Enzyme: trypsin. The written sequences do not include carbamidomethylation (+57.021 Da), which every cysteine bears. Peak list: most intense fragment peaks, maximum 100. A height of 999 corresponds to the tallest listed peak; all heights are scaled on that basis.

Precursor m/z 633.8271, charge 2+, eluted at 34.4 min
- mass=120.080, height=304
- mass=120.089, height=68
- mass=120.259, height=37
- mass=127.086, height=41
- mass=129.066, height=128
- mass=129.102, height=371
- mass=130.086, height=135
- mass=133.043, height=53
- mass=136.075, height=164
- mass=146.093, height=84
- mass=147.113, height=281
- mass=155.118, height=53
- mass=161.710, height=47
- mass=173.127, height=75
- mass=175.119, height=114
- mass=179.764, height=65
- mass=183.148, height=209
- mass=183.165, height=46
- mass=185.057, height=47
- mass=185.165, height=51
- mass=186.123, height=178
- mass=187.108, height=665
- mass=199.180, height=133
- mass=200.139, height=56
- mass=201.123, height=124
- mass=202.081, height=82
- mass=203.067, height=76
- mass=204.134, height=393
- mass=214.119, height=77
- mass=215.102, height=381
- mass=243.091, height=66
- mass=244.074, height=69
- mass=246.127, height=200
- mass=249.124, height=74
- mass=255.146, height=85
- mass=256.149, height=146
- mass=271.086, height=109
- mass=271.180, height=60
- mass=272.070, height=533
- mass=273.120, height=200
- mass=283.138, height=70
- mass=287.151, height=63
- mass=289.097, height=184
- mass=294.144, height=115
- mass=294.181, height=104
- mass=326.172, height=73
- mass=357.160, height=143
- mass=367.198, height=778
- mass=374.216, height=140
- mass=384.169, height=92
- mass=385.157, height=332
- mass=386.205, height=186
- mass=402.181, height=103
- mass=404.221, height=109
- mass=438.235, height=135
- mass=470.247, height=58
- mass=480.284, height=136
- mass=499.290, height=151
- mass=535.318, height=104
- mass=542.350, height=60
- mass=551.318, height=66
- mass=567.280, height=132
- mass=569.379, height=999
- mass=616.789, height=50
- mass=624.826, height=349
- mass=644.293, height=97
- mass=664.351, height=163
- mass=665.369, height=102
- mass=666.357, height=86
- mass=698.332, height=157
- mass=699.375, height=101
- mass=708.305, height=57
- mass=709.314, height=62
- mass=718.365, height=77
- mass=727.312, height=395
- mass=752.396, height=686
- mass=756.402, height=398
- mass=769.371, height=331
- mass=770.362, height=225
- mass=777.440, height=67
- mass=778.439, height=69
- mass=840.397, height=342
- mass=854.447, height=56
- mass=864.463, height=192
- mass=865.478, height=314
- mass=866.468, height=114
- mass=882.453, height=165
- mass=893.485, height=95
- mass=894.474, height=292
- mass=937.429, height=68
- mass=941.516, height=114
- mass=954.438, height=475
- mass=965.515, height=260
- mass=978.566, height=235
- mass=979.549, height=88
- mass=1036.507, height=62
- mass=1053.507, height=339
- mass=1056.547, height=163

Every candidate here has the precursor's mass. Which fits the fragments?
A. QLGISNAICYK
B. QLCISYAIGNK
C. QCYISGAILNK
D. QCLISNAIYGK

Best fit: D
Matching b and y ions: 2 for A, 5 for B, 3 for C and 11 for D.

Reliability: 0.99
Interpreted peaks: 147.11 (y1), 204.13 (y2), 367.20 (y3), 480.28 (y4), 551.32 (y5), 665.37 (y6), 752.40 (y7), 865.48 (y8), 978.57 (y9), 289.10 (b2), 402.18 (b3), 129.10 (y1-H2O), 130.09 (y1-NH3), 186.12 (y2-H2O), 187.11 (y2-NH3), 271.09 (b2-H2O), 272.07 (b2-NH3), 384.17 (b3-H2O), 385.16 (b3-NH3), 698.33 (b6-H2O), 769.37 (b7-H2O), 770.36 (b7-NH3), 882.45 (b8-H2O), 624.83 (parent-H2O 2+), 273.12 (internal SNA), 386.21 (internal ISNA), 133.04 (Imm-C(cam)), 136.08 (Imm-Y)
Further peaks fit a co-eluting peptide: DVVNICEGSFK [z=2] - 215.10 (b2), 294.18 (y2), 438.24 (y4), 567.28 (y5), 727.31 (y6), 840.40 (y7), 954.44 (y8), 1053.51 (y9)